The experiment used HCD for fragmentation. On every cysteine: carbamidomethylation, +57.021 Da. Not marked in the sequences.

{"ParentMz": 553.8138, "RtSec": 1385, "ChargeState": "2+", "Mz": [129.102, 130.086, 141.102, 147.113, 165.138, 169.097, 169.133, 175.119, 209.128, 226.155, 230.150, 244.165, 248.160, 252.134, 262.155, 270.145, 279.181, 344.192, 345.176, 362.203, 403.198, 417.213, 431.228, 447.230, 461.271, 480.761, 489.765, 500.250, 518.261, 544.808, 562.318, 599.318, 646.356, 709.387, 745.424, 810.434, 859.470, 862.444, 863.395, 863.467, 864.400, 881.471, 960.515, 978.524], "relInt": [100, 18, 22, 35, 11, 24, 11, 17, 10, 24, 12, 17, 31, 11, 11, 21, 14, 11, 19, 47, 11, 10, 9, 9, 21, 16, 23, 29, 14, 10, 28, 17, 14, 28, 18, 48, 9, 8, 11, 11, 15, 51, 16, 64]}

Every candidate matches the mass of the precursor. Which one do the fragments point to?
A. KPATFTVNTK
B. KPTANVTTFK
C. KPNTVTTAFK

Best fit: A
b and y ions that find a matching peak: 16 for A, 8 for B and 7 for C.

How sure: confident
Matched peaks: y(1)-H2O 129.102, y(1)-NH3 130.086, PA-CO internal 141.102, y(1) 147.113, PA internal 169.097, b(2)-NH3 209.128, b(2) 226.155, y(2)-H2O 230.150, y(2) 248.160, PAT-H2O internal 252.134, PAT internal 270.145, b(3)-H2O 279.181, y(3)-H2O 344.192, y(3)-NH3 345.176, y(3) 362.203, PATF internal 417.213, y(4) 461.271, b(9)++ 480.761, y(9)++ 489.765, PATFT internal 518.261, prec-H2O++ 544.808, y(5) 562.318, b(6) 646.356, y(6) 709.387, b(7) 745.424, y(7) 810.434, b(8) 859.470, y(8)-H2O 863.467, y(8) 881.471, b(9) 960.515, y(9) 978.524